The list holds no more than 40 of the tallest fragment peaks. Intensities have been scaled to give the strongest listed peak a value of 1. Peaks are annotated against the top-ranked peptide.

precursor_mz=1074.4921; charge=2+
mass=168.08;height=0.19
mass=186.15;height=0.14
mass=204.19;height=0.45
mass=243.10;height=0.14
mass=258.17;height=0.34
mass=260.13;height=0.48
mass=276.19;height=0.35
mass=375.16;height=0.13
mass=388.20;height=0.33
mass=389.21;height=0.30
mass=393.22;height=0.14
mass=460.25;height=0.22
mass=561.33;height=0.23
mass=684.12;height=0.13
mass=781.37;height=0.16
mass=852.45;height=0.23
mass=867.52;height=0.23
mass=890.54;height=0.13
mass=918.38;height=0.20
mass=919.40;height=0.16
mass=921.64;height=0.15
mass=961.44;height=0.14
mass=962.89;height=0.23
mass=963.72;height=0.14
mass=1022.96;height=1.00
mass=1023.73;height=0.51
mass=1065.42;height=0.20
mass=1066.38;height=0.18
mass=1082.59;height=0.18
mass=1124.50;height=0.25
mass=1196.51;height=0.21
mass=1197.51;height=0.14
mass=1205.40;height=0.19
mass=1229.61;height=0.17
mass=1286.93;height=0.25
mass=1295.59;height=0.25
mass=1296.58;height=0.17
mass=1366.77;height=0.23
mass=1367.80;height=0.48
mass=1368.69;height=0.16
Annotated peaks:
ion	m/z
y2+ +EK	276.19
y4+ +AI	460.25
y5+ +T	561.33
y7+ +GY	781.37
y8+ +A	852.45
y10+ +MV	1082.59
y11+ +F	1229.61
y12+ +H	1366.77
b2+ +MQ	260.13
b7+	919.40
b9+ +FM	1197.51
b10+ +V	1296.58
y2-H2O+	258.17
b2-NH3+	243.10
precursor-H2O++	1065.42
Leading candidate: MQQ(+0.98)YTEHFMVAGYTAIEK (less likely, 30%); alternatively MQQYTEHFMVAGYTAIEK selected as M+1 (less likely, 25%)
Deamidation and a 13C precursor both add about 1 Da.
Observed mass: 2146.970 Da

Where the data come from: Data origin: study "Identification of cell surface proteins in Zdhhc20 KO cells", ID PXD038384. The origin of the sample is Mus musculus. Digested with trypsin. The peptide ions were fragmented by HCD; the mass spectrometer was Orbitrap Fusion Lumos. Low-resolution MS/MS; allow 0.5 m/z on fragment masses.